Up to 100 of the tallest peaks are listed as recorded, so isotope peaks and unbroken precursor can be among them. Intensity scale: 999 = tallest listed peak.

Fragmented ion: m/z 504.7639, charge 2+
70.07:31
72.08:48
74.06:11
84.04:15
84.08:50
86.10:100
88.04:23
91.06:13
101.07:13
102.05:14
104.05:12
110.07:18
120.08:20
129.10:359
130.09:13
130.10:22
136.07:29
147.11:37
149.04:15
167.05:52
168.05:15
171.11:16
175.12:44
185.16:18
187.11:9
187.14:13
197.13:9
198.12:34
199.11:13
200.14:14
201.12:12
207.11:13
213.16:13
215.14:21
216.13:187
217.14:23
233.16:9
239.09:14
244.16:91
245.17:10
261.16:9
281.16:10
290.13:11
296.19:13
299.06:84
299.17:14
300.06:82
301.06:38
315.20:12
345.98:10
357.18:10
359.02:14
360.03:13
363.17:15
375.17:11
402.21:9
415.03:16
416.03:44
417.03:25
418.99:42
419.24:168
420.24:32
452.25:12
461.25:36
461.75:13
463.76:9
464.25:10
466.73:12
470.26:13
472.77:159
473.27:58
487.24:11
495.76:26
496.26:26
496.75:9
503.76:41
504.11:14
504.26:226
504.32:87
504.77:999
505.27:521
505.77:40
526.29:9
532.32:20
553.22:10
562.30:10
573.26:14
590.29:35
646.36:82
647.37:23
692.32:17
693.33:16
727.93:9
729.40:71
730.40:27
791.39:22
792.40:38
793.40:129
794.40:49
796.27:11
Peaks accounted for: y1 175.12; y3 419.24; y4 532.32; y5 646.36; y6 793.40; y7^2 461.25; b2 216.13; b3 363.17; b5 590.29; y3-NH3 402.21; y6-CH4SO 729.40; b2-H2O 198.12; b2-NH3 199.11; b3-CH4SO 299.17; b5-CH4SO 526.29; b5-NH3 573.26; a5 562.30; prec-CH4SO^2 472.77; prec-H2O^2 495.76; prec-NH3^2 496.26; prec^2 504.77; imm(P) 70.07; imm(K-NH3) 84.08; imm(L/I) 86.10; imm(M) 104.05; imm(F) 120.08; b2 iso1 217.14; y3 iso1 420.24; y7^2 iso1 461.75; prec-CH4SO^2 iso1 473.27; prec-NH3^2 iso1 496.75; prec^2 iso1 505.27; prec^2 iso2 505.77; y5 iso1 647.37; y6-CH4SO iso1 730.40; y6 iso1 794.40
Sequence: SKM[Oxidation]NIPFR 0.99
Mods: oxidation on M3
Molecular formula: C44H73N13O12S
Monoisotopic mass: 1007.5222 Da
Precursor mass error: -8.9 ppm
Matched intensity: 61%
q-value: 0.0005
Source protein: Phosphoserine aminotransferase (PSAT1, Q9Y617)
Protein positions: 299-306
Taxon: Homo sapiens
Order taken from the database: P6-F7

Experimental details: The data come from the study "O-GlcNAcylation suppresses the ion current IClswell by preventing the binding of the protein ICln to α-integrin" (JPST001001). Organism: Homo sapiens. Protein digestion was performed with trypsin. Instrument used: Q Exactive.